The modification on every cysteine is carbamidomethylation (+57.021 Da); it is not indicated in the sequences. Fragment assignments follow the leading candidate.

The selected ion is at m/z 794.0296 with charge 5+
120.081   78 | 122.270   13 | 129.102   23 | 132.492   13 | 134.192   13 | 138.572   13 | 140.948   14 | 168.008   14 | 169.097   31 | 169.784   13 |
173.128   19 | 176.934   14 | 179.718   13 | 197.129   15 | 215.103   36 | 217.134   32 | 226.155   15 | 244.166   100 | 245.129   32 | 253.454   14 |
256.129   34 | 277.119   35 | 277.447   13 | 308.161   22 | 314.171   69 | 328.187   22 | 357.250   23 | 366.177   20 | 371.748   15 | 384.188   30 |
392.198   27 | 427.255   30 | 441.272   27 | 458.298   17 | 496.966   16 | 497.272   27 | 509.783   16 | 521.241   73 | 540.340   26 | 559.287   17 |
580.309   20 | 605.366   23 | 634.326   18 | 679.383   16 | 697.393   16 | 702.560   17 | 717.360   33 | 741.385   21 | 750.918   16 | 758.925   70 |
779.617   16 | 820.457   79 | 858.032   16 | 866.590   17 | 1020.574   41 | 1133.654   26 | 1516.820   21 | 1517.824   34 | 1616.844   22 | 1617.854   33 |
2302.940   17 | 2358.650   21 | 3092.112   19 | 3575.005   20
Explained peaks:
m/z 244.166: y(2) +PK
m/z 357.250: y(3) +L
m/z 458.298: y(4) +T
m/z 605.366: y(5) +F
m/z 820.457: y(7) +SQ
m/z 1020.574: y(9) +TV
m/z 1133.654: y(10) +L
m/z 758.925: y(14) 2+
m/z 215.103: b(2) +VD
m/z 314.171: b(3) +V
m/z 427.255: b(4) +L
m/z 540.340: b(5) +I
m/z 1616.844: b(15)
m/z 129.102: y(1)-H2O
m/z 226.155: y(2)-H2O
m/z 441.272: y(4)-NH3
m/z 169.097: int(PA)
m/z 197.129: int(VP)
m/z 217.134: int(PF-CO)
m/z 245.129: int(PF)
m/z 256.129: int(PAS)
m/z 277.119: int(FE)
m/z 328.187: int(DVL)
m/z 384.188: int(PASQ)
m/z 392.198: int(PFF)
m/z 497.272: int(PASQL)
m/z 521.241: int(PFFE)
m/z 634.326: int(PFFEI)
m/z 120.081: Imm-F
m/z 1617.854: b(15) iso1
Best candidate: VDVLIQYSKPEASSVPFFEITVPASQLTVSQFTLPK
Confidence: very likely, 90%
Modifications: none
Calculated monoisotopic mass: 3965.1078 Da
Mass error: +1.0 ppm
Intensity explained: 65%
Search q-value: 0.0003
Neutral mass: 3965.112 Da
Order not shown by the fragments: V1-D2, Q6-V15, P16-V22, P23-Q26, T28-V29, S30-Q31, P35-K36

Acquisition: Enzymatic digestion was performed using trypsin. The peptides were measured on Q Exactive.